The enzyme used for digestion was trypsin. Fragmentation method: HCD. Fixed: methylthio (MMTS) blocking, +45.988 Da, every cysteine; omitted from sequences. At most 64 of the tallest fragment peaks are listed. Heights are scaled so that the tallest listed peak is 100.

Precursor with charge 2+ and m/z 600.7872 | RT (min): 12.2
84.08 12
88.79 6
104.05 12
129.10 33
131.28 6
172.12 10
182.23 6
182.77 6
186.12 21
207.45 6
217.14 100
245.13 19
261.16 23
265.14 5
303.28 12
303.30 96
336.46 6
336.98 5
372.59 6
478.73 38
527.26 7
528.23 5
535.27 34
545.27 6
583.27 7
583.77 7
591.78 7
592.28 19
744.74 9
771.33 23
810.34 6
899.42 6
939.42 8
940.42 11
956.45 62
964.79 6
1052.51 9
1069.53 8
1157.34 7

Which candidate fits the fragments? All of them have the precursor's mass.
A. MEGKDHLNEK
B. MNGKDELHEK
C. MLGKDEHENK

Option C: MLGKDEHENK.

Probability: 0.99
Annotation: 217.14 [a2] | 956.45 [y8] | 478.73 [y8(2+)] | 535.27 [y9(2+)] | 129.10 [y1-H2O] | 771.33 [y6] | 261.16 [y2] | 186.12 [internal GK] | 592.28 [parent-NH3(2+)] | 245.13 [b2] | 84.08 [immonium K-NH3] | 104.05 [immonium M] | 940.42 [b8] | 939.42 [y8-NH3] | 1069.53 [y9] | 591.78 [parent-H2O(2+)] | 527.26 [y4] | 545.27 [b5] | 899.42 [y7]